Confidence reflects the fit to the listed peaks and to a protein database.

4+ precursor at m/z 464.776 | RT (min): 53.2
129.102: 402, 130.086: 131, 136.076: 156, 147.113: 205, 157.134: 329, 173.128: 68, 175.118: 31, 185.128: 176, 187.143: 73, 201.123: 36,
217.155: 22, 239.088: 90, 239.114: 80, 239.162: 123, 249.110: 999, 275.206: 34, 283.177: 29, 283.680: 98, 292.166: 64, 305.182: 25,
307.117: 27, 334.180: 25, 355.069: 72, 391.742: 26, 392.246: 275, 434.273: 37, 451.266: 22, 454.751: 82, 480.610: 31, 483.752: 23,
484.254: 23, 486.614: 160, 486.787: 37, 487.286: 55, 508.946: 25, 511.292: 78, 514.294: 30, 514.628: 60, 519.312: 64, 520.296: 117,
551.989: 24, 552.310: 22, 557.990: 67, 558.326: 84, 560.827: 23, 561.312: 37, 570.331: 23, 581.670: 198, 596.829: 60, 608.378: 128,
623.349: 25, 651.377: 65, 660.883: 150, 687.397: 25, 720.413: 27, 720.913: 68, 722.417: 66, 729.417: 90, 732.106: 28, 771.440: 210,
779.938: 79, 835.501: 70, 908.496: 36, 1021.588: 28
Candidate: LALTHSLVLHYGLYKK (high, 99%)
Modifications: none
Molecular formula: C89H142N22O21
Monoisotopic mass: 1855.0720 Da
Matched intensity: 55%
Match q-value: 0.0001
Observed mass: 1855.075 Da
Residues the ladder does not order: G12-Y14
Annotation: y1-H2O at 129.102 | a2 at 157.134 | y6 at 771.440 | y1 at 147.113 | y15³⁺ at 581.670 | b2 at 185.128 | y12³⁺ at 486.614 | Imm-Y at 136.076 | y11²⁺ at 660.883 | y1-NH3 at 130.086 | y5 at 608.378 | y13³⁺ at 520.296 | y12²⁺ at 729.417 | y14³⁺ iso1 at 558.326 | y7²⁺ at 454.751 | internal-TH at 239.114 | y13²⁺ at 779.938 | y8²⁺ at 511.292 | b8 at 835.501 | internal-SL-CO at 173.128 | y14³⁺ at 557.990 | internal-YK at 292.166 | y7 at 908.496 | internal-SL at 201.123 | y2 at 275.206 | y8 at 1021.588 | y12-H2O²⁺ at 720.413 | b6 at 623.349 | y9²⁺ at 560.827 | y9-NH3²⁺ at 552.310

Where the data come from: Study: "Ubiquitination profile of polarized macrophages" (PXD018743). Taxon: Mus musculus. Conditions of this sample: material: macrophages; treatment: vehicle (PBS); extract: K-ε-GG ubiquitin remnant peptide enrichment. The digesting enzyme was trypsin. How were the spectra acquired? On Q Exactive, using HCD.